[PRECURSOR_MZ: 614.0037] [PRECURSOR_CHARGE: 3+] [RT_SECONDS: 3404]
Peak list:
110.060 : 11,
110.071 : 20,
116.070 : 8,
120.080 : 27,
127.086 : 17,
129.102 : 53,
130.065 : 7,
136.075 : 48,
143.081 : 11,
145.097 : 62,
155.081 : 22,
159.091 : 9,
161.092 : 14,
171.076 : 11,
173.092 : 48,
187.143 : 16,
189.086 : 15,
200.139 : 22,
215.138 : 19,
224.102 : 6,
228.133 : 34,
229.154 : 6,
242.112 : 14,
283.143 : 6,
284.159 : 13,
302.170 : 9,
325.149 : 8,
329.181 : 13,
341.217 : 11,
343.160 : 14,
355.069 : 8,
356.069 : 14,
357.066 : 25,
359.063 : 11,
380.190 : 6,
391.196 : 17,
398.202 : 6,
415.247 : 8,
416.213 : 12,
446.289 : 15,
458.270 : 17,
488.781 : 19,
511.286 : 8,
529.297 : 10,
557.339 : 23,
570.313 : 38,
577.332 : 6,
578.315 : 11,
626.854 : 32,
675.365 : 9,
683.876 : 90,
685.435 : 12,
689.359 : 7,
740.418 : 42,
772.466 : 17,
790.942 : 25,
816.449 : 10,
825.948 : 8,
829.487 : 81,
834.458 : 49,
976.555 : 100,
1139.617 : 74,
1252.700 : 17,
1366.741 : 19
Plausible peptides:
1) ATSTINLYFGSKVRSPV [very high, 99%]
Mods: none | Formula: C83H134N22O25 | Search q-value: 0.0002 | Observed mass: 1838.989 Da | Order not fixed by the main ion series: A1-T2, P16-V17
What each peak is:
120.08	immonium F
136.08	immonium Y
145.10	a2
155.08	b2-H2O
161.09	int TS-CO
171.08	int TS-H2O
173.09	b2
189.09	int TS
200.14	int IN-CO
215.14	y2
228.13	int IN
242.11	b3-H2O
284.16	y3-H2O
302.17	y3
329.18	int TIN
341.22	int INL
343.16	b4-H2O
391.20	int NLY
415.25	y8²⁺
416.21	int STIN
458.27	y4
488.78	y9²⁺
557.34	y5
570.31	y10²⁺
626.85	y11²⁺
675.37	y12-NH3²⁺
683.88	y12²⁺
685.44	y6
740.42	y13²⁺
772.47	y7
790.94	y14²⁺
825.95	y15-NH3²⁺
829.49	y8
834.46	y15²⁺
976.56	y9
1139.62	y10
1252.70	y11
1366.74	y12

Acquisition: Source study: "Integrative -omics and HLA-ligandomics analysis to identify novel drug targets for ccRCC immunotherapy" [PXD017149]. Organism of origin: Homo sapiens. Conditions of this sample: material: tumor tissue; clinical group: clear cell renal cell carcinoma; extract: HLA class II peptides (Tü39 and L243 immunoprecipitation). The peptides under study were measured in the absence of a protease digestion step. Instrument: LTQ Orbitrap, HCD.